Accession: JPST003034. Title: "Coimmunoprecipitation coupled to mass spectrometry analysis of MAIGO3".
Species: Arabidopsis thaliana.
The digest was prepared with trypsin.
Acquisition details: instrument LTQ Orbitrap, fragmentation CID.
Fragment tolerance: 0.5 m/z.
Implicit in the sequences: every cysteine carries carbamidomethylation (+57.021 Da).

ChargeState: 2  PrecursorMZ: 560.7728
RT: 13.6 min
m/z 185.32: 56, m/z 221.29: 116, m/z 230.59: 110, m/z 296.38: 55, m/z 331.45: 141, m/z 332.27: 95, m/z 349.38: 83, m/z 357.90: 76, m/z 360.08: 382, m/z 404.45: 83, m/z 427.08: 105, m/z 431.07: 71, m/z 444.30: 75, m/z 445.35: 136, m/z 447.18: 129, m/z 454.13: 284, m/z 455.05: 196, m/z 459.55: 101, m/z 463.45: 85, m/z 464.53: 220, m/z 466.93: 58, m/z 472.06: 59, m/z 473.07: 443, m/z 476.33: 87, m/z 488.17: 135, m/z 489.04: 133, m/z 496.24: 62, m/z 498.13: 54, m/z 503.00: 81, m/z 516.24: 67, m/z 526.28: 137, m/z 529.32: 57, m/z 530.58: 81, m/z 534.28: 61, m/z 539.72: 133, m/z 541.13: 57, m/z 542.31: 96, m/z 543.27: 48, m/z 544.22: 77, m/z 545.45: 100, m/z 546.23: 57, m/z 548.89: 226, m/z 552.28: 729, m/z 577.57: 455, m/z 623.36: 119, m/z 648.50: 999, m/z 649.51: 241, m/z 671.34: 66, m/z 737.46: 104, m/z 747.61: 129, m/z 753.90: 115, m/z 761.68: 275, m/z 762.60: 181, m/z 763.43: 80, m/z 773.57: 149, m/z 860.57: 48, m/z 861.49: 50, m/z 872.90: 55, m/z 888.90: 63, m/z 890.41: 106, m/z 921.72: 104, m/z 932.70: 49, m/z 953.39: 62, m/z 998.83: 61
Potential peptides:
1) DDEIADLTTK (confidence 99%)
Modifications: none
Cleavages seen: 5 of 9
Interpreted peaks: 349.38 -> y3; 577.57 -> y5; 648.50 -> y6; 761.68 -> y7; 890.41 -> y8; 360.08 -> b3; 473.07 -> b4; 544.22 -> b5; 444.30 -> y4-18; 526.28 -> b5-18; 516.24 -> a5; 445.35 -> y4-17 or a4; 649.51 -> y6+i